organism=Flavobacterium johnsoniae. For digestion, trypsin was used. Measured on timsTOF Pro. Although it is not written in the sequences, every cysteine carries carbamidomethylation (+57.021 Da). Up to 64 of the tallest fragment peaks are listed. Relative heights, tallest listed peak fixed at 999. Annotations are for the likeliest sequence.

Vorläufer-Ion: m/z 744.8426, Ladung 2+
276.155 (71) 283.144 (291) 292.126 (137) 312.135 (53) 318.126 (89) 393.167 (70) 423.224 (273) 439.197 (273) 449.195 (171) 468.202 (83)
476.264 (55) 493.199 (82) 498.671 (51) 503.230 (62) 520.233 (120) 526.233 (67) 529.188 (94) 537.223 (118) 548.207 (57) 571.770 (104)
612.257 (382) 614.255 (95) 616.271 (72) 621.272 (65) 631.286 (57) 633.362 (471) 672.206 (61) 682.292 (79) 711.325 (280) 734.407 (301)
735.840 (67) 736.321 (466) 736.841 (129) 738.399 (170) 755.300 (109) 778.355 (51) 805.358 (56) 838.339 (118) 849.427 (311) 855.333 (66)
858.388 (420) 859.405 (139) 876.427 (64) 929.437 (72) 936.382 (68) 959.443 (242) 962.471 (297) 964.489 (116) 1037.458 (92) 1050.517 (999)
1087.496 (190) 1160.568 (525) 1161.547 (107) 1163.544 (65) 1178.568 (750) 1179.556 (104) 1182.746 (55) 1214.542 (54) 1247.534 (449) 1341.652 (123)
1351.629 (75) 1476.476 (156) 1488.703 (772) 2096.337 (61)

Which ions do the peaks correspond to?
276.155 -> y2+, 423.224 -> y3+, 633.362 -> y5+, 734.407 -> y6+, 849.427 -> y7+, 1050.517 -> y9+, 1178.568 -> y10+, 439.197 -> b3+, 526.233 -> b4+, 755.300 -> b6+, 1160.568 -> y10-H2O+, 1161.547 -> y10-NH3+, 838.339 -> b7-H2O+, 936.382 -> b8-NH3+, 283.144 -> a2+, 735.840 -> parent-H2O++, 1488.703 -> parent+

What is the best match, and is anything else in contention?
FYQSNDTPIFEK
Assignment confidence: very likely

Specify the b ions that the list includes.
b3, b4 and b6.

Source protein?
Ribonuclease G (SAMN05444388_101402, A0A1M5GG77), residues 307 to 318 (not unique: other genes encoding it, 1).